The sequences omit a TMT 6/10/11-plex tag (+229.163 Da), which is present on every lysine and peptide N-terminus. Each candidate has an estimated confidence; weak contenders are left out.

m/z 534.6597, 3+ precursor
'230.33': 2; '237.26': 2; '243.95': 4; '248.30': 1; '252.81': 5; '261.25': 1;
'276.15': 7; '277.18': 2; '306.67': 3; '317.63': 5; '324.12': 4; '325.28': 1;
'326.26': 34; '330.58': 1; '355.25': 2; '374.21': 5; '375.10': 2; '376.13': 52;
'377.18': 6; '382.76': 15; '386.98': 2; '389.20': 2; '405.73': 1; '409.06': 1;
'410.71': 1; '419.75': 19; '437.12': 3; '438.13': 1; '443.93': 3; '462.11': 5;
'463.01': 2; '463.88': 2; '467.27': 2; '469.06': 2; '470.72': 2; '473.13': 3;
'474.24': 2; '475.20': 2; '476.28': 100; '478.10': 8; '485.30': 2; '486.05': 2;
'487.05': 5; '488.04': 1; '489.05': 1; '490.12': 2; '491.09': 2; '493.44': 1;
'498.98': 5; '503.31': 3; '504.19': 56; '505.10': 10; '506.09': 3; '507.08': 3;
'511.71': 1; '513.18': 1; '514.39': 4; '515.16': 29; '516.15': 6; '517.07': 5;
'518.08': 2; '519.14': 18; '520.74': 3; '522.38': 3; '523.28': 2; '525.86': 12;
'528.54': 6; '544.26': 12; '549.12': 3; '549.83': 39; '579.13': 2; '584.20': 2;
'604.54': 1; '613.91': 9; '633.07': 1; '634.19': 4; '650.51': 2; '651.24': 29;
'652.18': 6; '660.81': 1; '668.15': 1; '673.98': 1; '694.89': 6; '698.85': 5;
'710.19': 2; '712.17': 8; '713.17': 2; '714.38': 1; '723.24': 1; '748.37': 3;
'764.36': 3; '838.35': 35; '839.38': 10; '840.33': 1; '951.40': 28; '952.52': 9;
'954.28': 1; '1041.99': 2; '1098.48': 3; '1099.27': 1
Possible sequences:
  ATIPPEIFQK: 99%
Mods: only the fixed ones; Elemental formula: C70[13C]8H126N14[15N]2O19; Precursor error: -1.3 ppm; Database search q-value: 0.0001; Source protein: Arf-GAP with SH3 domain, ANK repeat and PH domain-containing protein 1 (ASAP1, Q9ULH1); Species: Homo sapiens; Order not fixed by the main ion series: A1-I3
Explained peaks: 376.13 [y1], 504.19 [y2], 651.24 [y3], 326.26 [y3 2+], 764.36 [y4], 382.76 [y4 2+], 544.26 [y7 2+], 515.16 [b3], 355.25 [b5 2+], 838.35 [b6], 419.75 [b6 2+], 951.40 [b7], 476.28 [b7 2+], 1098.48 [b8], 549.83 [b8 2+], 613.91 [b9 2+], 374.21 [a2], 377.18 [y1 M+1], 505.10 [y2 M+1], 516.15 [b3 M+1], 652.18 [y3 M+1], 839.38 [b6 M+1], 952.52 [b7 M+1]

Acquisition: Source organism: Homo sapiens. Experimental condition: strain: WM3918; material: melanoma cells; genotype: CRKL overexpression; extract: anti-V5 immunoprecipitation; multiplexed groups: V5-tagged CRKL bait (6 replicates) and untagged CRKL control (5 replicates). Enzyme used for proteolysis: trypsin. Instrument: Orbitrap Fusion Lumos (fragmentation by CID). Expect fragment mass errors of up to 0.5 m/z.